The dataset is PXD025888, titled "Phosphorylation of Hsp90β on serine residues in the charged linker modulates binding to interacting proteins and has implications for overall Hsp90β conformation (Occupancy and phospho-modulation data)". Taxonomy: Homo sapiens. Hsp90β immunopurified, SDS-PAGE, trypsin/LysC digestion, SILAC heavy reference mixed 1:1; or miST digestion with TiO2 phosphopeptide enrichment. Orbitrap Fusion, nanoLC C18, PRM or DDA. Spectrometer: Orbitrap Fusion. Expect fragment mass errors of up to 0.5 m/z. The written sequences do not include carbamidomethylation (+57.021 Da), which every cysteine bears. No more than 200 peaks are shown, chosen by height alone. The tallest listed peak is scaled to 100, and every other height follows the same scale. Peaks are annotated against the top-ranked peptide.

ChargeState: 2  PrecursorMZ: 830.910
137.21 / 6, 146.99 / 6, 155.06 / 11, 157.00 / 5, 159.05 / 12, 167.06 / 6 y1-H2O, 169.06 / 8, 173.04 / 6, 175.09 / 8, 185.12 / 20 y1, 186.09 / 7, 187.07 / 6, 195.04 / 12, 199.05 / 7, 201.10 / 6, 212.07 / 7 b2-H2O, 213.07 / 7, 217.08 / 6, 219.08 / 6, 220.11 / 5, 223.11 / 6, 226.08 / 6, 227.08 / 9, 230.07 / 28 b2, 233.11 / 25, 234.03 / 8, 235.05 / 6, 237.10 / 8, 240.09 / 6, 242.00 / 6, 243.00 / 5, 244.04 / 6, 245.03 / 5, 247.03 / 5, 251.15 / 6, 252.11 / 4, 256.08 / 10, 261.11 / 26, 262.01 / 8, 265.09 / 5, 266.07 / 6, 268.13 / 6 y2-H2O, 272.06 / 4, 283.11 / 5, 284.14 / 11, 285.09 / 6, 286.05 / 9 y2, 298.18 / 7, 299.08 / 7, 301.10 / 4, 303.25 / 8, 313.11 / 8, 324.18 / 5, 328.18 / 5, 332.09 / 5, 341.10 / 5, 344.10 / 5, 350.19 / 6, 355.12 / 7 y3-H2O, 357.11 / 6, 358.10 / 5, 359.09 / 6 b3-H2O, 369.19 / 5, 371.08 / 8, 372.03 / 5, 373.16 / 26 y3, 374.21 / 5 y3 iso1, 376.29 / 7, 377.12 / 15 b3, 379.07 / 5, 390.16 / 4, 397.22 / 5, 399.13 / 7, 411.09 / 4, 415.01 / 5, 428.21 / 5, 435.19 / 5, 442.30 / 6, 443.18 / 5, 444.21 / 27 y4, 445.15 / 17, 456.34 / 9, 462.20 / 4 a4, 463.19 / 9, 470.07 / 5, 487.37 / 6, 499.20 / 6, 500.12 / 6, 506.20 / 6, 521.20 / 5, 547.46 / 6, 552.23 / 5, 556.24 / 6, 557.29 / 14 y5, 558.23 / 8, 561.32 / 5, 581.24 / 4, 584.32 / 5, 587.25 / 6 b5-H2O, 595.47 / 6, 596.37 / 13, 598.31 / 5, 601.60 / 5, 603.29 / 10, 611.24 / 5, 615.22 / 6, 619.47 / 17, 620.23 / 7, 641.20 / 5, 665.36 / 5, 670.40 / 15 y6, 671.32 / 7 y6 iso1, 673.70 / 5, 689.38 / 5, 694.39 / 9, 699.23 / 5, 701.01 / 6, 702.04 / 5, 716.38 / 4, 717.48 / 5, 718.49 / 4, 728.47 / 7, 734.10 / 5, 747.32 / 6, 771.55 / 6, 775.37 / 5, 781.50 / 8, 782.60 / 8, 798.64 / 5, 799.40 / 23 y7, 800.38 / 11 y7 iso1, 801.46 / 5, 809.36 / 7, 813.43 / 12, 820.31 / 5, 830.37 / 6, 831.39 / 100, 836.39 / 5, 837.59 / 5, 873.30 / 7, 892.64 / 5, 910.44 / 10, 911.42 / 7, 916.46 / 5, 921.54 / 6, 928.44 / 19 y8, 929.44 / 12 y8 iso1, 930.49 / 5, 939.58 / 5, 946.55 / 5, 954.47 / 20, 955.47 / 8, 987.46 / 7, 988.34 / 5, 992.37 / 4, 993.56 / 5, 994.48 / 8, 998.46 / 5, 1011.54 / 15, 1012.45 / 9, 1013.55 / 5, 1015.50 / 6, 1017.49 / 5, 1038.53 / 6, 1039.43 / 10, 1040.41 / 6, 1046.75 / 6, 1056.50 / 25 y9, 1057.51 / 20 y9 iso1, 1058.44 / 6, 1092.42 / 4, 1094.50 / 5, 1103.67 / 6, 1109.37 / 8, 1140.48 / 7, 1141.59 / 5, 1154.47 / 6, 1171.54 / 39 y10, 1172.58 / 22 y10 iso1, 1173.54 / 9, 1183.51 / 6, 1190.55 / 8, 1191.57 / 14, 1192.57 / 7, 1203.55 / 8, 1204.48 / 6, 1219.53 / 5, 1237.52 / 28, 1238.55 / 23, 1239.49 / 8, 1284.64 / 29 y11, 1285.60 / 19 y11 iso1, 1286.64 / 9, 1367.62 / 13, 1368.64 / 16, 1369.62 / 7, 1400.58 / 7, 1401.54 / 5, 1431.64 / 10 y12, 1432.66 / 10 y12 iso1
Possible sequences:
1. TQM(+15.99)LDQEELLASTR(+10.01)	99%
Chemical formula: C61[13C]6H115N15[15N]4O27S | Calculated monoisotopic mass: 1659.8013 Da | Matched intensity: 26% | Backbone bonds with an ion: 12 of 13 | From protein: Kinesin-1 heavy chain (KIF5B, P33176) | Species: Homo sapiens | Precursor neutral mass: 1659.805 Da